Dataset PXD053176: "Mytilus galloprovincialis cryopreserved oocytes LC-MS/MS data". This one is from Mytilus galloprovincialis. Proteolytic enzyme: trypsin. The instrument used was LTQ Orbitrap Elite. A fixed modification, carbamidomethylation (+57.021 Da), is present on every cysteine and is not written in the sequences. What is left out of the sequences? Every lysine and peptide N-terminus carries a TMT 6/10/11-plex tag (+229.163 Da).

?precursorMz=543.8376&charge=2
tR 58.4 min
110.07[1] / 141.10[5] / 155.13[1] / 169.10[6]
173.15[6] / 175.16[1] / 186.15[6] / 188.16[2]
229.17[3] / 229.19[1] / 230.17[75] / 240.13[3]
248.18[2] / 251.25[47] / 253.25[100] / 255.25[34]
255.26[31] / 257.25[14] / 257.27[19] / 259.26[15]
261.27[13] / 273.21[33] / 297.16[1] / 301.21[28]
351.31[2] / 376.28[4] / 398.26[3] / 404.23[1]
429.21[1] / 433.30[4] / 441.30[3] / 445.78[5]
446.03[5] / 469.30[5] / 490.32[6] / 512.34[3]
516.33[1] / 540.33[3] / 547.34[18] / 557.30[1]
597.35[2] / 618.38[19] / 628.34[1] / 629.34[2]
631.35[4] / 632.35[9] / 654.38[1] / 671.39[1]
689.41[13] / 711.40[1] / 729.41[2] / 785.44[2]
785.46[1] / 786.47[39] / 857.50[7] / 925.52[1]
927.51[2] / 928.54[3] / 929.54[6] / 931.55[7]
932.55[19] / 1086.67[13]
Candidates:
- APQAGGK	0.65
- AQPAGGK	0.10
- something else	0.25
Two adjacent residues could be the other way round.
Observed mass: 1085.661 Da
Peak labels for the leading candidate: tag ion 230.17, a1 273.21, int. PQA 297.16, b1 301.21, y1 376.28, b2 398.26, y2 433.30, y3 490.32, b4 597.35, b5 654.38, y5 689.41, b6 711.40, y6 786.47, precursor 1086.67